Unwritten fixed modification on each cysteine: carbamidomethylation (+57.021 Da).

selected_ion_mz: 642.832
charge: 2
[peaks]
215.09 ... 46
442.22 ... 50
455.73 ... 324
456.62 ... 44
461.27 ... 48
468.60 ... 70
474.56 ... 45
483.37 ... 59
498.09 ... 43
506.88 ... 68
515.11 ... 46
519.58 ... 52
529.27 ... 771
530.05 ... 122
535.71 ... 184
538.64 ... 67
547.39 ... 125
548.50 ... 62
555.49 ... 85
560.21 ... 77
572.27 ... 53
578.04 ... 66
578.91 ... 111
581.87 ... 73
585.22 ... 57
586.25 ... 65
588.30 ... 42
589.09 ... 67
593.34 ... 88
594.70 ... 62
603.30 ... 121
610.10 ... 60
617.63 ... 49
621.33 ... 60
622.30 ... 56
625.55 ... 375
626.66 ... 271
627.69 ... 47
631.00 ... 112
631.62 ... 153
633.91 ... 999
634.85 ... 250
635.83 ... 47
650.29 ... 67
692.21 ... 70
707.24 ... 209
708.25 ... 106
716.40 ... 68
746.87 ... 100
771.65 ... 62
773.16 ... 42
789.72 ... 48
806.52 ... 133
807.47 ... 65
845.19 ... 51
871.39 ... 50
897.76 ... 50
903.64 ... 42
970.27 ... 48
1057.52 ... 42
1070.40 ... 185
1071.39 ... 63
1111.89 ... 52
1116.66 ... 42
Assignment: TLTYVGGGPTYR (90%)
Modifications: none; Elemental formula: C58H89N15O18; Theoretical neutral mass: 1283.6510 Da; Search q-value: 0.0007; Organism: Ceratopteris richardii; Observed mass: 1283.649 Da
Fragment ions: {"593.34": "y5", "650.29": "y6", "707.24": "y7", "806.52": "y8", "1070.40": "y10", "535.71": "y10^2", "215.09": "b2", "692.21": "b7", "461.27": "b4-18", "560.21": "b5-18", "633.91": "p-18^2", "708.25": "y7 13C", "807.47": "y8 13C", "1071.39": "y10 13C"}

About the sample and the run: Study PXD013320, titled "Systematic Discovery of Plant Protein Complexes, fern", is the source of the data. The sample comes from Ceratopteris richardii. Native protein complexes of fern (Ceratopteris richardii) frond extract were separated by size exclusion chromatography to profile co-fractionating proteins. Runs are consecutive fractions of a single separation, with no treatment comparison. Sample details: run type: fraction series; material: frond extract; extract: native extract, size exclusion chromatography. The protein sample was treated with trypsin for digestion. Instrument | Orbitrap Fusion. MS2 resolution: low (0.5 m/z tolerance).